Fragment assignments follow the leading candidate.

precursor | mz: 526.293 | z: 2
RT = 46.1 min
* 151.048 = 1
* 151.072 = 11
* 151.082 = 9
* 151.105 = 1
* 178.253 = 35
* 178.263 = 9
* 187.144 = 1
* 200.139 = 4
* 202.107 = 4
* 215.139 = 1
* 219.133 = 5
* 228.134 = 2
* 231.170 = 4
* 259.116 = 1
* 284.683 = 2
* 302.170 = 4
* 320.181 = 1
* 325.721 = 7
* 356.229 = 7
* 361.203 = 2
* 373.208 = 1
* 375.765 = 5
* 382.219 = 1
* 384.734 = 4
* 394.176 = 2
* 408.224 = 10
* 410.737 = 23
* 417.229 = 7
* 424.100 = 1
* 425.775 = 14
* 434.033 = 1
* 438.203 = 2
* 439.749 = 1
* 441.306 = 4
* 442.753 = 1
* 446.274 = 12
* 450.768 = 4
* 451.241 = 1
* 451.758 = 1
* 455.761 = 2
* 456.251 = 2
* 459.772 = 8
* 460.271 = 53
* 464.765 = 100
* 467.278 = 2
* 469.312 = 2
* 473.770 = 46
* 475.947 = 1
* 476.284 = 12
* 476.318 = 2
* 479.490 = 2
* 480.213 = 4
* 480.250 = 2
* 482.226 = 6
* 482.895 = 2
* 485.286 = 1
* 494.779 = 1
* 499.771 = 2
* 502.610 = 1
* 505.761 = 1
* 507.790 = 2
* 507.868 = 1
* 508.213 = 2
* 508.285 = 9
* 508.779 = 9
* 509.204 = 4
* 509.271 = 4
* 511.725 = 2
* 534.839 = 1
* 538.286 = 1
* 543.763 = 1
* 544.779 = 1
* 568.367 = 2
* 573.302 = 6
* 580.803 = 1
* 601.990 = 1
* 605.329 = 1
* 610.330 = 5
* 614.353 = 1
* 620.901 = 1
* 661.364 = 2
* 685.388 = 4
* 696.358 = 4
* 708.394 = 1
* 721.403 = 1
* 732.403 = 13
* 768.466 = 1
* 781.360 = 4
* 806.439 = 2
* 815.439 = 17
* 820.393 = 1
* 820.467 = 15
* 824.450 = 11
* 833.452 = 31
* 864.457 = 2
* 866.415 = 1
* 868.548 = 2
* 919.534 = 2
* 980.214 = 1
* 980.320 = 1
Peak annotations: 219.13 -> y2; 320.18 -> y3; 538.29 -> y5; 696.36 -> y7; 824.45 -> y8; 228.13 -> b2; 356.23 -> b3; 661.36 -> b6; 732.40 -> b7; 833.45 -> b8; 417.23 -> b8²⁺; 473.77 -> b9²⁺; 302.17 -> y3-H2O; 373.21 -> y4-H2O; 806.44 -> y8-H2O; 815.44 -> b8-H2O; 408.22 -> b8-H2O²⁺; 464.77 -> b9-H2O²⁺; 200.14 -> a2; 187.14 -> int(TL-CO); 215.14 -> int(TL)
Match: NLKGTFATLS
Chance of being right: 99%
Modified residues: none | Theoretical neutral mass: 1050.5710 Da | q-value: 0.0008 | From protein: Hemoglobin subunit beta (HBB, P68871) | Position in protein: 81-90 | Measured neutral mass: 1050.571 Da | Order taken from the database: N1-L2, G4-T5
Likely also present: VPQREPLVL, charge 2, m/z 525.82; its peaks: 231.17 -> y2; 441.31 -> y4; 610.33 -> b5; 820.47 -> b7; 919.53 -> b8

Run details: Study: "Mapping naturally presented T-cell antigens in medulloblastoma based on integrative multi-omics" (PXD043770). The material is from Homo sapiens. Conditions of this sample: material: brain tumor tissue; clinical group: medulloblastoma; extract: HLA class I immunoprecipitation (W6/32). Peptides analyzed as is, no protease digest. The mass spectrometer used was Orbitrap Fusion Lumos, with CID as the fragmentation method.